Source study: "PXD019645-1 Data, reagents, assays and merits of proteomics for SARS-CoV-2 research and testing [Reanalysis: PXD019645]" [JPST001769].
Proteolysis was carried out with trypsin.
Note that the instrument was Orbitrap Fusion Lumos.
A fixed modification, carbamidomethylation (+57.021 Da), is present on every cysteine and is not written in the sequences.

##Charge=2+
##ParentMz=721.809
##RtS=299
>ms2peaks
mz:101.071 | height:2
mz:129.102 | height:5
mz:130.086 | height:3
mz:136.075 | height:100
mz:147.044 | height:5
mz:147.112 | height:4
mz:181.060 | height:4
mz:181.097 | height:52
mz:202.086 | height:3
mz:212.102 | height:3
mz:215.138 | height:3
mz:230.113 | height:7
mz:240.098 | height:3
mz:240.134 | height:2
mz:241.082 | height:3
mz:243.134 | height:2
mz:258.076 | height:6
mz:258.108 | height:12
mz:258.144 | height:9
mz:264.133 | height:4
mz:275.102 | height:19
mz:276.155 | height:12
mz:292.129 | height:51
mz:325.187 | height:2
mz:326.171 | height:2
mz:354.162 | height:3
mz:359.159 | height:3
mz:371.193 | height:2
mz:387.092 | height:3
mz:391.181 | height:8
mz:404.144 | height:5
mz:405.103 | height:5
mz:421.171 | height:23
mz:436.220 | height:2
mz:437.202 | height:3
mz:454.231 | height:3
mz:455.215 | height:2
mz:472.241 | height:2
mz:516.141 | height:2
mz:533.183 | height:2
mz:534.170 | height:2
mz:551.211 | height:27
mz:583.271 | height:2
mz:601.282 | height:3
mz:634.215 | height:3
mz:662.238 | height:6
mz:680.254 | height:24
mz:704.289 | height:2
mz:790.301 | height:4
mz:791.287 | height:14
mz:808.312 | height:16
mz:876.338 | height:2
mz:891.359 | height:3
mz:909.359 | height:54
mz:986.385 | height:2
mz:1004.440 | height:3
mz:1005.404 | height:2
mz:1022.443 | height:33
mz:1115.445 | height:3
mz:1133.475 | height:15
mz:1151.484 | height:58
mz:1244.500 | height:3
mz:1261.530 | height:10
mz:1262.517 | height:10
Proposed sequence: YQELTQECDEK (very strong)
Modifications: only the fixed ones | Explained intensity: 80% | Bonds covered: 9 of 10 | Order taken from the database: Y1-Q2
Fragment ions:
- Imm-Q, 101.07
- y1-H2O+, 129.10
- y1-NH3+, 130.09
- Imm-Y, 136.08
- y1+, 147.11
- int. TQ-H2O, 212.10
- int. LT, 215.14
- int. TQ, 230.11
- int. QE-H2O, 240.10
- int. EL, 243.13
- int. QE, 258.11
- y2-H2O+, 258.14
- a2+, 264.13
- b2-NH3+, 275.10
- y2+, 276.16
- b2+, 292.13
- int. QEL, 371.19
- y3+, 391.18
- b3-NH3+, 404.14
- b3+, 421.17
- int. QELT, 472.24
- y4+, 551.21
- y5-H2O+, 662.24
- y5+, 680.25
- y6-H2O+, 790.30
- y6-NH3+, 791.29
- y6+, 808.31
- y7+, 909.36
- y8-H2O+, 1004.44
- y8+, 1022.44
- y9-H2O+, 1133.48
- y9+, 1151.48
- y10-H2O+, 1261.53
- y10-NH3+, 1262.52